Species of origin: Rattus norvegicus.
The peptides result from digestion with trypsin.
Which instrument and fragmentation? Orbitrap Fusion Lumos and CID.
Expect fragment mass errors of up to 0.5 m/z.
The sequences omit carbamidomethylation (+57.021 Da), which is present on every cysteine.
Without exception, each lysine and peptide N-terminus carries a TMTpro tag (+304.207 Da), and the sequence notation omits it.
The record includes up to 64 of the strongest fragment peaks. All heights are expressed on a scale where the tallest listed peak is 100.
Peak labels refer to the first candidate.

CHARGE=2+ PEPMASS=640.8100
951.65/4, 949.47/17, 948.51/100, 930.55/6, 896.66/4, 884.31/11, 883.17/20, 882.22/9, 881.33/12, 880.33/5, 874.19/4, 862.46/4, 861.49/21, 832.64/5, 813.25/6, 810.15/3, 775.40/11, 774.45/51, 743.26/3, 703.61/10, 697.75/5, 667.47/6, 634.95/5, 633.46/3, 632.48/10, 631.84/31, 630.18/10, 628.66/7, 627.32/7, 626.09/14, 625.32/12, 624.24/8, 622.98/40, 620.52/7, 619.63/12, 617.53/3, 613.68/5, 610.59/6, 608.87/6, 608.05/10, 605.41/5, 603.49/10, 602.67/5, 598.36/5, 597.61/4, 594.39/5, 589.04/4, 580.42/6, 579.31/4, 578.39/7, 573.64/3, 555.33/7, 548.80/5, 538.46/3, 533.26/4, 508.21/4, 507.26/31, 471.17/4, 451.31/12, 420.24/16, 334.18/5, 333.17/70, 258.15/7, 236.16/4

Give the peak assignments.
  948.51 b7
  333.17 y3
  774.45 b5
  507.26 y5
  631.84 parent-H2O++
  861.49 b6
  949.47 b7 M+1
  420.24 y4
  775.40 b5 M+1
  578.39 b3
  930.55 b7-H2O
  508.21 y5 M+1
  862.46 b6 M+1
  236.16 y2

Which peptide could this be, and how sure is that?
GTDPVSSPCG (prob. 95%)